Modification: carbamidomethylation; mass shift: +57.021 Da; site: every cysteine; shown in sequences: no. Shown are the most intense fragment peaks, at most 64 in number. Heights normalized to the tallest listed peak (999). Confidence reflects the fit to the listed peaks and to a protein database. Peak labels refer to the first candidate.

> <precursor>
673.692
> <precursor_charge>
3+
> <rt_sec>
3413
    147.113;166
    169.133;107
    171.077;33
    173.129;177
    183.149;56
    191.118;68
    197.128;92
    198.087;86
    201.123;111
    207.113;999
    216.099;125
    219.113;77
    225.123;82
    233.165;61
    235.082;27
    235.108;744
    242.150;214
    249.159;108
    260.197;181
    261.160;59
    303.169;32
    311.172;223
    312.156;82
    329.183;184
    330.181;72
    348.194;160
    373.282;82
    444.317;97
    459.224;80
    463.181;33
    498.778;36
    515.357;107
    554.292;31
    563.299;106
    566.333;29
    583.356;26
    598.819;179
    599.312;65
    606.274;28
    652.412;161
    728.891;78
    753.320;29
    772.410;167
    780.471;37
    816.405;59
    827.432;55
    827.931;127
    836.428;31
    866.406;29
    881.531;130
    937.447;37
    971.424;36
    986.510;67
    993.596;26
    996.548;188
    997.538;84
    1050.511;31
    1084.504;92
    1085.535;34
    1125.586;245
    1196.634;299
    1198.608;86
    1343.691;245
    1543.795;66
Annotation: 147.113: y1; 173.129: internal SI-CO; 191.118: internal FA-CO; 198.087: internal QS-H2O; 201.123: internal SI; 207.113: a2; 216.099: internal QS; 219.113: internal FA; 233.165: internal IF-CO; 235.108: b2; 242.150: internal IQ; 260.197: y2; 261.160: internal IF; 311.172: internal IQS-H2O; 329.183: internal IQS; 330.181: b3-H2O; 348.194: b3; 373.282: y3; 444.317: y4; 459.224: b4-NH3; 463.181: internal FAED; 498.778: y9++; 515.357: y5; 554.292: y10-H2O++; 563.299: y10++; 598.819: y11++; 652.412: y6; 728.891: y13++; 772.410: y14++; 780.471: y7; 827.432: y15-H2O++; 827.931: y15-NH3++; 836.428: y15++; 881.531: y8; 996.548: y9; 1125.586: y10; 1196.634: y11; 1343.691: y12; 1543.795: y14
Plausible peptides:
1. AYIQSIFAEDTQHAALLK (prob. 0.99)
Mods: none
Elemental formula: C92H143N23O28
Theoretical neutral mass: 2018.0473 Da
Intensity explained: 82%
Backbone bonds with an ion: 16 of 17
Neutral mass: 2018.054 Da
Order not fixed by the main ion series: A1-Y2

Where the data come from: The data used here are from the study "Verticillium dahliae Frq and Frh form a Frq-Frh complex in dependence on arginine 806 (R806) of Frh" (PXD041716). The material is from Verticillium dahliae JR2. The sample: strain: JR2; material: mycelium; medium: simulated xylem medium (liquid); time: 2 days. The proteins were cleaved with trypsin. MS/MS on Q Exactive HF, fragmentation by HCD.